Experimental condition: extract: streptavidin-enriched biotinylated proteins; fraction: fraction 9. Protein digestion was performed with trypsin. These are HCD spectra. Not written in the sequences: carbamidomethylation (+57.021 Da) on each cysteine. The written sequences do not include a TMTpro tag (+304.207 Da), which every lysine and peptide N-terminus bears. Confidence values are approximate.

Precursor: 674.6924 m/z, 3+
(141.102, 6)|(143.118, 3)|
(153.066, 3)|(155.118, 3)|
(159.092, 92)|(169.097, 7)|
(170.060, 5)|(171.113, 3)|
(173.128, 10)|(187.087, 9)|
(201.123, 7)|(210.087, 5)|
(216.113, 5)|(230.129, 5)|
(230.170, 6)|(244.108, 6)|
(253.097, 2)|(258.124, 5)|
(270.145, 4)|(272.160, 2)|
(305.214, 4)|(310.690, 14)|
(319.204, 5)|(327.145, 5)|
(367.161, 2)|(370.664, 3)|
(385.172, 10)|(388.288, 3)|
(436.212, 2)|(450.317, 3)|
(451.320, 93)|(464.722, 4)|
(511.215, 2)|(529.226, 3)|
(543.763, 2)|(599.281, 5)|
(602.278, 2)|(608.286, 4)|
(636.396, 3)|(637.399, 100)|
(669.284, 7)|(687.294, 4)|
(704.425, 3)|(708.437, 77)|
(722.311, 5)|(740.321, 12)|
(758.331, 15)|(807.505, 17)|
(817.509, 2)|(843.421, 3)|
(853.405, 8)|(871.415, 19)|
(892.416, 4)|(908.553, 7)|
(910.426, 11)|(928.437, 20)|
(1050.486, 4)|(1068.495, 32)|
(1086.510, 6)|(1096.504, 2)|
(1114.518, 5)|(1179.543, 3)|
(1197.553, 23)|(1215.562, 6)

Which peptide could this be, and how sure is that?
GS(+79.97)GTALGWTVAWK
Match probability: 0.98

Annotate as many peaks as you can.
| m/z | ion |
|---|---|
| 143.118 | int(LG-CO) |
| 159.092 | Imm-W |
| 171.113 | int(LG) |
| 173.128 | int(TV-CO) |
| 201.123 | int(TV) |
| 216.113 | int(GW-CO) |
| 230.129 | int(AW-CO) |
| 244.108 | int(GW) |
| 258.124 | int(AW) |
| 272.160 | int(TVA) |
| 305.214 | whole tag |
| 310.690 | y2-NH3++ |
| 319.204 | y2++ |
| 451.320 | y1+ |
| 511.215 | b2-H2O+ |
| 529.226 | b2+ |
| 637.399 | y2+ |
| 669.284 | b4-H2O+ |
| 687.294 | b4+ |
| 708.437 | y3+ |
| 740.321 | b5-H2O+ |
| 758.331 | b5+ |
| 807.505 | y4+ |
| 843.421 | a6+ |
| 853.405 | b6-H2O+ |
| 871.415 | b6+ |
| 908.553 | y5+ |
| 910.426 | b7-H2O+ |
| 928.437 | b7+ |
| 1096.504 | b8-H2O+ |
| 1114.518 | b8+ |
| 1197.553 | b9-H2O+ |
| 1215.562 | b9+ |

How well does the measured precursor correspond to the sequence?
The theoretical value, m/z 674.6950, yields a relative error of -3.9 ppm.

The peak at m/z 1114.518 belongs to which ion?
The annotation at m/z 1114.518 is b8+, which stands for the first 8 residues (GSGTALGW), charge 1+.

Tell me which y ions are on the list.
y1, y2, y3, y4 and y5.

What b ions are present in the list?
b2, b4, b5, b6, b7, b8 and b9.